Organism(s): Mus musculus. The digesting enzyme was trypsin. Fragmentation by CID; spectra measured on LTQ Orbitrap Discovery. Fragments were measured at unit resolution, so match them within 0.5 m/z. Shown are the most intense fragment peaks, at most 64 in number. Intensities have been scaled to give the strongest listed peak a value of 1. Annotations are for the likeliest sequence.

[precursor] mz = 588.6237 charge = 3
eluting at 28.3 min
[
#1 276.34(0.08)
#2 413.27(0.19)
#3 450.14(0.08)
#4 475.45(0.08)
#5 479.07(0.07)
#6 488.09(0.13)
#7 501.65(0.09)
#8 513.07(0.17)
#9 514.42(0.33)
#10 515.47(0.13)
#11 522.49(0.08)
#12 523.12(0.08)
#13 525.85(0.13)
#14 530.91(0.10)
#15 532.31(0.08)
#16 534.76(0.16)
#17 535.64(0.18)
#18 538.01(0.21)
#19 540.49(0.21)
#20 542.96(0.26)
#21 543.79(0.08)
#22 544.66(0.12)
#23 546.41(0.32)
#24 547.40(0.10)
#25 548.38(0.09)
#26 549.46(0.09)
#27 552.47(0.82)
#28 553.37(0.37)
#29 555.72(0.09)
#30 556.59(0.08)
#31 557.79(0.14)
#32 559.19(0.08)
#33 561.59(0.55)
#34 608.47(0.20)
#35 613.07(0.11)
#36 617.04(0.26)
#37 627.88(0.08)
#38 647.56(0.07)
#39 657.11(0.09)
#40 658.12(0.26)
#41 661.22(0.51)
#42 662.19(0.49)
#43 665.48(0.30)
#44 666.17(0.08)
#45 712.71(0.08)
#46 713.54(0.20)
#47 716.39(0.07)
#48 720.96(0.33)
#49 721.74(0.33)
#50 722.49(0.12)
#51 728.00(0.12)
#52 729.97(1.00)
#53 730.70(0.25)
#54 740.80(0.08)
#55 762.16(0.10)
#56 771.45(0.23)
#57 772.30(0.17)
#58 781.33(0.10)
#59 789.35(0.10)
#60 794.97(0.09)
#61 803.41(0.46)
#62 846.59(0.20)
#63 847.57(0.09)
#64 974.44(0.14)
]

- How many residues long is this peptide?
  14 residues.

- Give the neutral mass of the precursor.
  Applying (m/z − 1.00728) × 3 yields 1762.849 Da.

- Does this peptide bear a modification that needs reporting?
  Modified: yes (carbamidomethylation on the N-terminus and oxidation on M2).

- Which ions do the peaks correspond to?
  276.34 y2 +TR, 413.27 y3 +H, 514.42 y4 +T, 661.22 y5 +F, 789.35 y6 +Q, 846.59 y7 +G, 974.44 y8 +Q, 608.47 y10++ +LK, 665.48 y11++ +N, 729.97 y12++ +E, 803.41 y13++ +M[Oxidation], 771.45 y6-H2O, 488.09 y8++ or b8++, 515.47 y4 isotope, 847.57 y7 isotope

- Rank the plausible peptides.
  1) [Carbamidomethyl]-TM[Oxidation]ENLKQGQFTHTR: 0.85